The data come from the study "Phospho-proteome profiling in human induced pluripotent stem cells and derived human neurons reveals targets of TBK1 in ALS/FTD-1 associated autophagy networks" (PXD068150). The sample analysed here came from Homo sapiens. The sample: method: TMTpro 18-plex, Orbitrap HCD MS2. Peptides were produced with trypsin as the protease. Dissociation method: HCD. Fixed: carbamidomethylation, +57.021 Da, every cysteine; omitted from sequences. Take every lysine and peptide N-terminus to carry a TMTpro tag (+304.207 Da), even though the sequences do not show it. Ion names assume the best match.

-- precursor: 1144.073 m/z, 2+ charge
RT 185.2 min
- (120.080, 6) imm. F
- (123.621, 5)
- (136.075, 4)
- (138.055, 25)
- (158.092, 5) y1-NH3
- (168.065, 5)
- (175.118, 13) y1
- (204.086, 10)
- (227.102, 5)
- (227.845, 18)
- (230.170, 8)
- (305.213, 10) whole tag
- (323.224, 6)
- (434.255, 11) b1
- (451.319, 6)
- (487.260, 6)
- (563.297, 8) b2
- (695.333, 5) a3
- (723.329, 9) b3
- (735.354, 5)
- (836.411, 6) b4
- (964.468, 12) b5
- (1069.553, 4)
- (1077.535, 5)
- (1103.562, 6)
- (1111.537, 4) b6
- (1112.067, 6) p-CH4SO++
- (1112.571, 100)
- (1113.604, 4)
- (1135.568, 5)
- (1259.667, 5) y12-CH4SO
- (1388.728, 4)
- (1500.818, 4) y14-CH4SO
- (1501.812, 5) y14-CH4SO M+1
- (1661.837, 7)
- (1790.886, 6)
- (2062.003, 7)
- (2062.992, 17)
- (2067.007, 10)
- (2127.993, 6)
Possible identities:
#1 EECLQFTANALALAM[Oxidation]ER (confidence 90%)
Intensity explained: 27%; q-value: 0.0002; Protein match: Proteasome subunit beta type-6 (PSMB6, P28072); Taxon: Homo sapiens